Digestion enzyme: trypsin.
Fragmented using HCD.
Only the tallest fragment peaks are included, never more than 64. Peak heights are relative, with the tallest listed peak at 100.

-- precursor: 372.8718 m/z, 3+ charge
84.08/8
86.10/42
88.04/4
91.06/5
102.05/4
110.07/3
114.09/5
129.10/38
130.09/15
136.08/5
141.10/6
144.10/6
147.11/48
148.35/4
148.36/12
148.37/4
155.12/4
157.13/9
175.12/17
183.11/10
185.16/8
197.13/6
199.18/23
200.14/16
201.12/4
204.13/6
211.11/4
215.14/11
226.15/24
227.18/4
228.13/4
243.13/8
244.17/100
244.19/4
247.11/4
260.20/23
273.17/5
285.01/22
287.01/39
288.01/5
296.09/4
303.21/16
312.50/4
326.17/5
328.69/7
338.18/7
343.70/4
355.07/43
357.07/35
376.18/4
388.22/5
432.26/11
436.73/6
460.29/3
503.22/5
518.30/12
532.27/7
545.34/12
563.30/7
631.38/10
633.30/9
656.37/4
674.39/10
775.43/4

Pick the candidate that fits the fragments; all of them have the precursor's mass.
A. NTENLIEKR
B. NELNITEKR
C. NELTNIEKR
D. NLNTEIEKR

D. Compare the matched b and y ions: 5 for A, 3 for B, 5 for C and 9 for D.

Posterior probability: 99%
Ions assigned:
84.08	imm K-NH3
86.10	imm L/I
102.05	imm E
175.12	y1
200.14	a2
211.11	b2-NH3
228.13	b2
273.17	y4++
303.21	y2
328.69	y5-H2O++
388.22	y6++
432.26	y3
436.73	y7-NH3++
545.34	y4
656.37	y5-H2O
674.39	y5
775.43	y6